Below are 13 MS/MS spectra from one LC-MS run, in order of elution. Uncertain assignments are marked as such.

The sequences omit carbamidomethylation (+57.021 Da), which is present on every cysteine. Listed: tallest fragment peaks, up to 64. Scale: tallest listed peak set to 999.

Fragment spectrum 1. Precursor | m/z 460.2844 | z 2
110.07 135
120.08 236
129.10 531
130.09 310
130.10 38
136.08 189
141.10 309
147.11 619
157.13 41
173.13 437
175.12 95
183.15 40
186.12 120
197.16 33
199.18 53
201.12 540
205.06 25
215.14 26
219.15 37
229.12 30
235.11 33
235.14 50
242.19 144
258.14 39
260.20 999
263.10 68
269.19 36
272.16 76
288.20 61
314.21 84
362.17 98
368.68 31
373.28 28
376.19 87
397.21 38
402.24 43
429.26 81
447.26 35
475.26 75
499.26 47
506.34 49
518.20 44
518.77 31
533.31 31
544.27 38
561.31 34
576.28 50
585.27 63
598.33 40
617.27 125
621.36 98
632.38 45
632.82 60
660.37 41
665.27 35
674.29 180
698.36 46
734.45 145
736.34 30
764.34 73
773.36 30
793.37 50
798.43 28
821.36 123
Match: DFVLKGIK - 55%; or something else - 45%
Fragment ions:
  120.08 F immonium
  129.10 y1-H2O
  130.09 y1-NH3
  130.10 y1-H2O isotope
  147.11 y1
  235.11 a2
  242.19 y2-H2O
  260.20 y2
  263.10 b2
  362.17 b3
  447.26 a4
  475.26 b4
  632.38 a6
  660.37 b6

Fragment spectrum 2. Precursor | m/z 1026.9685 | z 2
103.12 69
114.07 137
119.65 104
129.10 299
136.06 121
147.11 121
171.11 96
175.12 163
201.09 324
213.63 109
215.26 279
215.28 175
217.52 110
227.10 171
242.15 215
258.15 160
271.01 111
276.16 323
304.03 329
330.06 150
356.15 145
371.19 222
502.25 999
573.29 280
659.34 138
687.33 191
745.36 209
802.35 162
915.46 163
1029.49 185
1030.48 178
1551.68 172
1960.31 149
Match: unidentified

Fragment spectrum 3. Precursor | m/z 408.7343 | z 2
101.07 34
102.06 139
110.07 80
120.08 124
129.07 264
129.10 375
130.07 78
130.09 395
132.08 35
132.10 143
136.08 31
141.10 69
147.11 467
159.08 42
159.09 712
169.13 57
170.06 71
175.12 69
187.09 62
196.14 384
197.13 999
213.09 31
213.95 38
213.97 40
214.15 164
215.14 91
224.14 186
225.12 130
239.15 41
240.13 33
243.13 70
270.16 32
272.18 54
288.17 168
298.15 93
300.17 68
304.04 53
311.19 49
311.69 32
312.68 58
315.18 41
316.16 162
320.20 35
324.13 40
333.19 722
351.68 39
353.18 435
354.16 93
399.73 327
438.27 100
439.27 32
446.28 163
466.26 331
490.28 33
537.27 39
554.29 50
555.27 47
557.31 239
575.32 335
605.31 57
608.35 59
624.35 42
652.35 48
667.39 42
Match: unknown

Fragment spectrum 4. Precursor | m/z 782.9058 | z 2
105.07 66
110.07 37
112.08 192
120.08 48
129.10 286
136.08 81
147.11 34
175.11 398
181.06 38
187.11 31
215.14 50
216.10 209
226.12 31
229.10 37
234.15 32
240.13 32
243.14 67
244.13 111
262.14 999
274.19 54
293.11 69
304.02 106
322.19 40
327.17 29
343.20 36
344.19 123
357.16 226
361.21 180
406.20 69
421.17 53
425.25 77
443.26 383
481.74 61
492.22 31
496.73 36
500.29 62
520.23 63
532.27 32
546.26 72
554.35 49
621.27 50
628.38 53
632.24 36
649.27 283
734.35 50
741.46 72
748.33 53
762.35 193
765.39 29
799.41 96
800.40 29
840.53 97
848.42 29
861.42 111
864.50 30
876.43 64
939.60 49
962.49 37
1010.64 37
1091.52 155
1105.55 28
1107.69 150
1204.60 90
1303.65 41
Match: unknown

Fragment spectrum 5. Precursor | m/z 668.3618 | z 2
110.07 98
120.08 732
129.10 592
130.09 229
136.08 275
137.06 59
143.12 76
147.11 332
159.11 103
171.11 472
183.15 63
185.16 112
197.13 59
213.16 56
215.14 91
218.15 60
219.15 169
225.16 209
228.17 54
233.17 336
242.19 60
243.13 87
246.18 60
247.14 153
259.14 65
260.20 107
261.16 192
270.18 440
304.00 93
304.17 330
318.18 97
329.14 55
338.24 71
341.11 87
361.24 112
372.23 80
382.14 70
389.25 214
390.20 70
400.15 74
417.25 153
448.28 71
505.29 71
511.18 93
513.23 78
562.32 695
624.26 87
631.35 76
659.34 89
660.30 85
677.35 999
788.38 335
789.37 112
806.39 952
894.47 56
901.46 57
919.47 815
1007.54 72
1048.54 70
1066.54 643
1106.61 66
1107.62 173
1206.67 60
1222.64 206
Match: none found

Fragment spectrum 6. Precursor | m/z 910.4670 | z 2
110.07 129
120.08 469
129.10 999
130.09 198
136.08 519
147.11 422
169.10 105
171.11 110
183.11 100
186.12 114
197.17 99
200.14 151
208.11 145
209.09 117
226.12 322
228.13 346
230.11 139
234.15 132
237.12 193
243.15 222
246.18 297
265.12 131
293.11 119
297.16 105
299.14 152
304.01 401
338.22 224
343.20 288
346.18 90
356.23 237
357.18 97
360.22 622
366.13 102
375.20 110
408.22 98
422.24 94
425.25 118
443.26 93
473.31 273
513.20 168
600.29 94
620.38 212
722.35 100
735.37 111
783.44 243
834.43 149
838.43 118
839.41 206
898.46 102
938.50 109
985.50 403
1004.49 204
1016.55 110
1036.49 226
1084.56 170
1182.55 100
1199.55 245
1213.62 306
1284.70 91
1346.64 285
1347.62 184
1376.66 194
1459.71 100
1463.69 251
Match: no confident match

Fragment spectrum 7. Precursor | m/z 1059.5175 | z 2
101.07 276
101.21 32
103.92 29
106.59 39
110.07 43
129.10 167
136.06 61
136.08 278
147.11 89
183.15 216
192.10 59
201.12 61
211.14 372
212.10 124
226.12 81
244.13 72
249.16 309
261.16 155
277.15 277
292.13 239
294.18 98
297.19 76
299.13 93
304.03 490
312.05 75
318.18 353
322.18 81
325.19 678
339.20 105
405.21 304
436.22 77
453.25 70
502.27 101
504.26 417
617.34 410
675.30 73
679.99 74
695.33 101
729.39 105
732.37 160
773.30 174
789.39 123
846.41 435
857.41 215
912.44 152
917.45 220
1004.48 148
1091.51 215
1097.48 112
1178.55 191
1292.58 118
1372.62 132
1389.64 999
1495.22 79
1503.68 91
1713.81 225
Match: no confident match

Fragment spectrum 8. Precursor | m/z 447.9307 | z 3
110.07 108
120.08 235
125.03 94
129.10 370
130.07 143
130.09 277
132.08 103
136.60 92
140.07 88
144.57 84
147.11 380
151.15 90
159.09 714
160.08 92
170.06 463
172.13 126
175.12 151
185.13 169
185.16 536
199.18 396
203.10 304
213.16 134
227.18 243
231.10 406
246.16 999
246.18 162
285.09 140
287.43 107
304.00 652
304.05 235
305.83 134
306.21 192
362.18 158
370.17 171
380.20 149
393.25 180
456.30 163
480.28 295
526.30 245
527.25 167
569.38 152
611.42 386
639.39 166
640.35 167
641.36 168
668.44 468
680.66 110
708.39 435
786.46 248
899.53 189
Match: VLTEIFLHELK - 95%
Precursor error: -0.1 ppm
Fragment ions:
  110.07 H immonium
  120.08 F immonium
  129.10 y1-H2O
  130.09 y1-NH3
  147.11 y1
  185.16 a2
  213.16 b2
  362.18 internal LHE-H2O
  380.20 internal LHE
  526.30 y4
  639.39 y5
  786.46 y6
  899.53 y7

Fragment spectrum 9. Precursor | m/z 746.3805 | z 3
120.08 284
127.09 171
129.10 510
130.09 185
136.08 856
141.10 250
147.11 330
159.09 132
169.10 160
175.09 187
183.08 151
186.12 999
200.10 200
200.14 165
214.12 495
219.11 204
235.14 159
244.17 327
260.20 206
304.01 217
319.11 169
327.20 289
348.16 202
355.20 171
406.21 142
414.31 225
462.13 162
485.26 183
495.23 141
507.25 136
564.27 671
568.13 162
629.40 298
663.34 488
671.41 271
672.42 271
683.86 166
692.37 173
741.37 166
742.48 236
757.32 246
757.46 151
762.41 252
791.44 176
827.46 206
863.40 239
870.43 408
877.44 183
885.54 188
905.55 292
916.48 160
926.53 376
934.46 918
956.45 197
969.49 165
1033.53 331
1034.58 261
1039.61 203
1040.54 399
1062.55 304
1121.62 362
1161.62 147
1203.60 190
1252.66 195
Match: unassigned

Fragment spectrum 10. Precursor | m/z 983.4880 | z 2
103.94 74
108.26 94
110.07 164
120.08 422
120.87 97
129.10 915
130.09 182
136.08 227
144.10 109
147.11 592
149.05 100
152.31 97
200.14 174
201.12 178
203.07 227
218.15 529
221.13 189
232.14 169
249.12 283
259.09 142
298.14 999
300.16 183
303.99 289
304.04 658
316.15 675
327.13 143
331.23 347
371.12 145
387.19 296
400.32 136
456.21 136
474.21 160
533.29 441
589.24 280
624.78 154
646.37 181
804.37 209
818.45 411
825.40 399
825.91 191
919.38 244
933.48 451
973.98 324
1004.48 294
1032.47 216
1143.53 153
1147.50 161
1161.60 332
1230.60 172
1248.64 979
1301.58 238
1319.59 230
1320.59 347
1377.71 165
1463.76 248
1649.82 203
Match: no reliable match

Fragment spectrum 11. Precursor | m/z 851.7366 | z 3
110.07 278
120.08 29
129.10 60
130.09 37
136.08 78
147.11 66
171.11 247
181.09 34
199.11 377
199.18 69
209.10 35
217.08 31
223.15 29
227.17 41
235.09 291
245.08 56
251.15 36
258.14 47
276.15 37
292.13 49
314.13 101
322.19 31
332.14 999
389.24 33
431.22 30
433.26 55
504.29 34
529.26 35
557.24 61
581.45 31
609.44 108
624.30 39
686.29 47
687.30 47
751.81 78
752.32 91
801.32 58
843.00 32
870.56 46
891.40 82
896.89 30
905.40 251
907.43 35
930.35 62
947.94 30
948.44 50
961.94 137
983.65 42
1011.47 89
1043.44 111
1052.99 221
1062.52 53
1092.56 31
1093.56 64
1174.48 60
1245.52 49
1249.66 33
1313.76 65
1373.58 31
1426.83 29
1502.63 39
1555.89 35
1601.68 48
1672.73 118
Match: unknown

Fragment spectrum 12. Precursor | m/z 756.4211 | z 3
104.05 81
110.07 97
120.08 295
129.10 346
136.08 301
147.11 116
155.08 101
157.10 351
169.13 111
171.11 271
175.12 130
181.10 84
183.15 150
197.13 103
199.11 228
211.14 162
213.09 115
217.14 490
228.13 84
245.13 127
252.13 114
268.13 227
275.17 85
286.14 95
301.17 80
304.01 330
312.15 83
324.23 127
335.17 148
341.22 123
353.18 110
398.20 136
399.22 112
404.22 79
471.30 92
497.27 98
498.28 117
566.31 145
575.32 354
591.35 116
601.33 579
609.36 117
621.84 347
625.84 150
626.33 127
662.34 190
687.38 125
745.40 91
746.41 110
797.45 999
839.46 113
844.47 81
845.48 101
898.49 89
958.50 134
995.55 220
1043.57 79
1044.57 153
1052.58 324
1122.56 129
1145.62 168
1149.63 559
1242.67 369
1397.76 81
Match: no reliable match

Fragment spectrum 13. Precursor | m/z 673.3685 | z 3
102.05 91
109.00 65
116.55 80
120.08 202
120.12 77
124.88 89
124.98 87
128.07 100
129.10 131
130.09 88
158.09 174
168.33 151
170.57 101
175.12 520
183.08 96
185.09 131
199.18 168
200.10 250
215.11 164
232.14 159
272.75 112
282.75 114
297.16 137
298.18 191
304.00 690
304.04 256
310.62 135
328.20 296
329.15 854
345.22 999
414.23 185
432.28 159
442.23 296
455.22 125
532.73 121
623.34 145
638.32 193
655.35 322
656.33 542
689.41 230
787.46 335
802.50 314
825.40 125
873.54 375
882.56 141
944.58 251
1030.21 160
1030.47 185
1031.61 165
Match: unidentified
Seems to contain ions of: TTLSAAISAVLATK [z=2] - y4 432.28, y8 802.50, y9 873.54, y10 944.58, y11 1031.61

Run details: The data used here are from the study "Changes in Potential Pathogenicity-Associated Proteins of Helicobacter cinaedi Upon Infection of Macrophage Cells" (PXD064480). The sample originates from Helicobacter cinaedi CCUG 18818 = ATCC BAA-847. The sample: strain: ATCC BAA-847. The peptides come from proteins digested with trypsin. The instrument used was Q Exactive HF.